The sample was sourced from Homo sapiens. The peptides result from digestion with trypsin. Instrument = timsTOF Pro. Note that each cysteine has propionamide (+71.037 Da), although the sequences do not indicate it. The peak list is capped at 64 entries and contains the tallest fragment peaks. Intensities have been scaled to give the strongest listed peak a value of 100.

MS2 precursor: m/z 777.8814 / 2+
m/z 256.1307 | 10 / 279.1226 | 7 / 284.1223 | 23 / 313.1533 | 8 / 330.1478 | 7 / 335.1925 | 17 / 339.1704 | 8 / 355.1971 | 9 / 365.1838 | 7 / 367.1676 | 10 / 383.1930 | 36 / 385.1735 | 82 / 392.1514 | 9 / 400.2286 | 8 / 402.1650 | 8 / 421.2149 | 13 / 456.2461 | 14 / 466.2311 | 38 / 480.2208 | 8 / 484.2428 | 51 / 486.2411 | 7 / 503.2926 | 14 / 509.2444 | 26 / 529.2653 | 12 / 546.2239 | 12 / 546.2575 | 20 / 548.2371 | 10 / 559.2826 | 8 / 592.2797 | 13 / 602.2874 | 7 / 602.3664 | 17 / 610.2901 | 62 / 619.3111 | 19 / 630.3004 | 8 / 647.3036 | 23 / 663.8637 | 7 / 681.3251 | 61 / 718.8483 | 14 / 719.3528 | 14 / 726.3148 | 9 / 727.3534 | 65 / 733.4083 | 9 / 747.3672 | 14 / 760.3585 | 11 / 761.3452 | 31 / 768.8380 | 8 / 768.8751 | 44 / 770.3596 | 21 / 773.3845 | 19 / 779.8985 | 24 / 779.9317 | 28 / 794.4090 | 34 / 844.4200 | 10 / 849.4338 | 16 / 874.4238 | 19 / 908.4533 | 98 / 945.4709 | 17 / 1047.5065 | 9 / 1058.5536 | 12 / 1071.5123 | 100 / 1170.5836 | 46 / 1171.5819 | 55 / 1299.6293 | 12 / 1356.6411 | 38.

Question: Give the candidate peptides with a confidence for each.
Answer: TPGEVYNLATCSTK (confident, 99%)

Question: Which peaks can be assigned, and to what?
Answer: 1071.5123 is y(9) | 908.4533 is y(8) | 385.1735 is b(4) | 727.3534 is y(13)++ | 610.2901 is y(5) | 681.3251 is y(6) | 1171.5819 is y(10) 13C | 484.2428 is b(5) | 1170.5836 is y(10) | 768.8751 is precursor-H2O++ | 466.2311 is b(5)-H2O | 1356.6411 is y(12) | 383.1930 is int(PGEV) | 794.4090 is y(7) | 761.3452 is b(7) | 509.2444 is y(4) | 284.1223 is int(PGE) | 647.3036 is b(6) | 546.2575 is int(PGEVY) | 874.4238 is b(8) | 619.3111 is a(6) | 945.4709 is b(9) | 335.1925 is y(3) | 719.3528 is y(13)-NH3++ 13C | 718.8483 is y(13)-NH3++ | 456.2461 is a(5) | 592.2797 is y(5)-H2O | 1299.6293 is y(11) | 256.1307 is b(3) | 367.1676 is b(4)-H2O

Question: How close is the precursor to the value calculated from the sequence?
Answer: The computed m/z is 777.8771; the error is therefore +5.6 ppm.

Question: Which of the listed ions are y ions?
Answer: y3, y4, y5, y6, y7, y8, y9, y10, y11, y12 and y13.